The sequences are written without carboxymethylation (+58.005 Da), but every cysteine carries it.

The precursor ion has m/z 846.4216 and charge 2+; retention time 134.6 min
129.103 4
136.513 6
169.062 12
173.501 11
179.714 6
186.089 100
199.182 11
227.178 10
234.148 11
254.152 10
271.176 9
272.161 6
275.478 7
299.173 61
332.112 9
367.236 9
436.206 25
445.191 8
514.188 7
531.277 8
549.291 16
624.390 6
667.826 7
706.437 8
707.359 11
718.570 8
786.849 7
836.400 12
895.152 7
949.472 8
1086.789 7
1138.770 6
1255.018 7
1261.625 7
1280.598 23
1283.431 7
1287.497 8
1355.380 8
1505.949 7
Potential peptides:
1. ANLISEDIESAISDSK	very strong, 99%
Calculated monoisotopic mass: 1690.8261 Da
Source protein: Epidermal growth factor receptor kinase substrate 8 (EPS8, Q12929)
Position in protein: 173-188
Organism: Homo sapiens
Peak identities:
129.103,y1-H2O
169.062,b2-NH3
186.089,b2
199.182,internal LI-CO
227.178,internal LI
234.148,y2
254.152,internal SAI-H2O
271.176,a3
272.161,internal SAI
299.173,b3
332.112,internal SED
436.206,y4
531.277,y5-H2O
549.291,y5
707.359,y7
836.400,y8
1280.598,y12

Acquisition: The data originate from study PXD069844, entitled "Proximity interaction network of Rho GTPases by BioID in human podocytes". Species: Homo sapiens. BioID proximity labelling in immortalized human podocytes with BirA-tagged RhoA, Rac1 and Cdc42 baits. Baits cover wild-type, nucleotide-free and constitutively active forms to map interactors of each nucleotide state. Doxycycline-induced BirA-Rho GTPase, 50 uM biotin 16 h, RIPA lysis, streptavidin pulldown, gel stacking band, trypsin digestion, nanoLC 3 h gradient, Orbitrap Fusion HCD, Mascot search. Recorded for this sample: material: immortalized podocytes, streptavidin pulldown; treatment: BioID bait Cdc42; genotype: nucleotide-free mutant. Protease used: trypsin. Acquired on Orbitrap Fusion.